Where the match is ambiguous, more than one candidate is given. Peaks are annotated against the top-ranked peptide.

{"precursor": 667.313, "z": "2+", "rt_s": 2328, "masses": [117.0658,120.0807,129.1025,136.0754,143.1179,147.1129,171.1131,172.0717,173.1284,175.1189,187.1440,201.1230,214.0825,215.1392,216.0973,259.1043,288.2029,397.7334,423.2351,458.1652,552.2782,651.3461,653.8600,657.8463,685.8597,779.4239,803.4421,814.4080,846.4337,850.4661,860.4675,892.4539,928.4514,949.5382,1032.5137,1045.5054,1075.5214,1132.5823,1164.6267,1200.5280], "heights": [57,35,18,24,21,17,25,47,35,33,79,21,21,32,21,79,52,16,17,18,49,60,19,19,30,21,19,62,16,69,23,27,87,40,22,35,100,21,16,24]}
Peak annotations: y1 +R at 175.1189; y3 +FT at 423.2351; y4 +E at 552.2782; y5 +V at 651.3461; y6 +Y at 814.4080; y7 +N at 928.4514; y8 +F at 1075.5214; b2 +[Carbamidomethyl]-SN at 259.1043; a1 at 117.0658; immonium F at 120.0807; immonium Y at 136.0754
Rank 1: [Carbamidomethyl]-SNFNYVEFTR (confidence 55%)
Measured neutral mass: 1332.611 Da

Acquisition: This sample is of Scophthalmus maximus origin. Sample details: material: liver lipid droplets; time: 48 hours post-injection; treatment: PBS injection (control). Protease: trypsin. Fragmentation: HCD; instrument: Q Exactive HF.